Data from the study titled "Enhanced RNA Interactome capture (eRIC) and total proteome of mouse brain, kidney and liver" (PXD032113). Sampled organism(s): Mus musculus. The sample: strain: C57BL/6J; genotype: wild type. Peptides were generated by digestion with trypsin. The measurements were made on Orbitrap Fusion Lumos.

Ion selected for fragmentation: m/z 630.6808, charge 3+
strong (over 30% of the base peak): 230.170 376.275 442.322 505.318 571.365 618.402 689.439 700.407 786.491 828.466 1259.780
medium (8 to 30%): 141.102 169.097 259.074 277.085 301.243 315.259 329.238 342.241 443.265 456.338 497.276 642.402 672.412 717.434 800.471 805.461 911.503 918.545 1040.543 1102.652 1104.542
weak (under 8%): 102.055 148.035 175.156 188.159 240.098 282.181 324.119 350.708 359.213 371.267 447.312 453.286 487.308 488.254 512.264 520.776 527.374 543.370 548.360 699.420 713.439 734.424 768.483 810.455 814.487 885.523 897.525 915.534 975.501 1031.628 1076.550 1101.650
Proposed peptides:
1. (tmt)-VIEEQM(ox)EPALEK(tmt) [99%]
Modifications: a TMT 6/10/11-plex tag on the N-terminus, oxidation on M6 and a TMT 6/10/11-plex tag on K12 | Calculated monoisotopic mass: 1889.0222 Da | Error: -0.8 ppm | Explained intensity: 65% | Bonds covered: 11 of 11 | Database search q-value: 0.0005 | From protein: Leucine-rich PPR motif-containing protein, mitochondrial (Lrpprc, Q6PB66) | Protein's organism: Mus musculus
Assignments:
m/z 102.055: Imm-E
m/z 141.102: internal PA-CO
m/z 169.097: internal PA
m/z 230.170: whole tag
m/z 259.074: internal M(ox)E-H2O
m/z 277.085: internal M(ox)E
m/z 282.181: internal PAL
m/z 301.243: a1
m/z 329.238: b1
m/z 376.275: y1
m/z 442.322: b2
m/z 487.308: y2-H2O
m/z 505.318: y2
m/z 543.370: a3
m/z 571.365: b3
m/z 618.402: y3
m/z 672.412: y4-NH3
m/z 689.439: y4
m/z 700.407: b4
m/z 768.483: y5-H2O
m/z 786.491: y5
m/z 800.471: a5
m/z 810.455: b5-H2O
m/z 828.466: b5
m/z 897.525: y6-H2O
m/z 911.503: b6-CH4SO
m/z 915.534: y6
m/z 975.501: b6
m/z 1040.543: b7-CH4SO
m/z 1076.550: a7
m/z 1104.542: b7